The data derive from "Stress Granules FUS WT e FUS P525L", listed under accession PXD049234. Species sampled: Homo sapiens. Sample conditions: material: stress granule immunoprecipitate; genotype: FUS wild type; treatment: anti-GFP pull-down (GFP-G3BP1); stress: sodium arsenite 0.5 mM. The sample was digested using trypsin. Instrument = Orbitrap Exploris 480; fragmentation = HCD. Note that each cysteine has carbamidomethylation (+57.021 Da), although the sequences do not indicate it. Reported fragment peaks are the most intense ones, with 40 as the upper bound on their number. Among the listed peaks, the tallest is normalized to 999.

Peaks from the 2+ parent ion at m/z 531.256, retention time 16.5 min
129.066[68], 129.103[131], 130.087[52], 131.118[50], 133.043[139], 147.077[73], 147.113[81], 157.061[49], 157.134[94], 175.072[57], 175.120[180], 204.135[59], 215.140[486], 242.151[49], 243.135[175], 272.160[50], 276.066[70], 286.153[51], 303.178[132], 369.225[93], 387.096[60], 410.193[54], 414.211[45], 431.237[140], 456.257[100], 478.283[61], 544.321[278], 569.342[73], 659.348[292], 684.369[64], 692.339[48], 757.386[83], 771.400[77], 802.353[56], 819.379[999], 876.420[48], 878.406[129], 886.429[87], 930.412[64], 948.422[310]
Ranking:
1. LECDLQQR 99%
Monoisotopic mass: 1060.4971 Da
Matched intensity: 68%
Protein: Coiled-coil domain-containing protein 77 (CCDC77, Q9BR77)
Position in protein: 93-100
Measured neutral mass: 1060.497 Da
Residues whose order the peaks leave open: none
Ion assignments:
133.043 Imm-C(cam)
175.120 y1
215.140 a2
242.151 internal-LQ
243.135 b2
276.066 internal-CD
286.153 y2-17
303.178 y2
410.193 y6^2+
414.211 y3-17
431.237 y3
544.321 y4
659.348 y5
802.353 y6-17
819.379 y6
930.412 y7-18
948.422 y7